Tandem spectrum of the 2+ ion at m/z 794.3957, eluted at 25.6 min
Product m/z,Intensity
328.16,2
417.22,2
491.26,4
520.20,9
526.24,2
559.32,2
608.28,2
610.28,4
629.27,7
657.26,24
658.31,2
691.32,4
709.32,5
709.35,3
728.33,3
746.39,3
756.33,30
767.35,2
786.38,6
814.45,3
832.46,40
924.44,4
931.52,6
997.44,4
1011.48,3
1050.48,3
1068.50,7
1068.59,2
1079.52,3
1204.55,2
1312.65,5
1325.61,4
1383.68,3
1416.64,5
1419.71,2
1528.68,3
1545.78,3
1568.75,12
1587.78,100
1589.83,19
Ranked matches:
  (cam)-FADEHVPGSPFTVK (confidence 40%)
Peak labels: b4 at 520.20, a5 at 629.27, b5 at 657.26, b6 at 756.33, y8-H2O at 814.45, y8 at 832.46, y9 at 931.52, b9 at 997.44, y10 at 1068.59, y12 at 1312.65, y13 at 1383.68, parent at 1587.78

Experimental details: The sample was sourced from Mus musculus. Recorded for this sample: material: bone marrow myeloma cells; treatment: immunoprecipitation with anti-YBX1 antibody; extract: YBX1 immunoprecipitate, in-gel trypsin digest. Proteolysis: trypsin. The instrument in this experiment was Q Exactive HF; ions were fragmented by CID.